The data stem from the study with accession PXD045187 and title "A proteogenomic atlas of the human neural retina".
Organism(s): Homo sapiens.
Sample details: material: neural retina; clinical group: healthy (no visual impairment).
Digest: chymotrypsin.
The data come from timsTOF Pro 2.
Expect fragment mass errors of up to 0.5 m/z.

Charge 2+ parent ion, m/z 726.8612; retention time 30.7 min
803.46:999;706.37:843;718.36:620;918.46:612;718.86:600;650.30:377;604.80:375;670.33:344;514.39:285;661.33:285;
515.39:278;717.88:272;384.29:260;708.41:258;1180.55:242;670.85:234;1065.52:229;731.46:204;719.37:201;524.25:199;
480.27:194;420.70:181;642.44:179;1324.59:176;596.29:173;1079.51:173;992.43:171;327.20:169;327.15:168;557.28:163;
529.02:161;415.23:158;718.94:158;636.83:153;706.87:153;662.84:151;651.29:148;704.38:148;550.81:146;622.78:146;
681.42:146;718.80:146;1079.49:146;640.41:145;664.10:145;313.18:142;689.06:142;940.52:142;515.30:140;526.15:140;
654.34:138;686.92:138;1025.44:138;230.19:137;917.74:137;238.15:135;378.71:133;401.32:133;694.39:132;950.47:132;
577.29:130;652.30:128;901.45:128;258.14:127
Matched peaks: 803.46 -> y6; 918.46 -> y7; 650.30 -> b6; 604.80 -> b10²⁺; 514.39 -> y4; 717.88 -> prec-H2O²⁺; 384.29 -> y3-NH3; 1180.55 -> y9; 1065.52 -> y8; 1324.59 -> y11; 662.84 -> y11²⁺; 651.29 -> b6 13C; 401.32 -> y3; 901.45 -> y7-NH3
Putative IDs:
1) KGSDFDC[Carbamidomethyl]ELRLL (99%)
Mods: carbamidomethylation on C7
Molecular formula: C62H101N17O21S
Mass error: -0.0 ppm
Explained intensity: 31%
Protein match: Heterogeneous nuclear ribonucleoprotein K (HNRNPK, P61978)
Observed mass: 1451.708 Da
Residues whose order the peaks leave open: G2-S3, C7-E8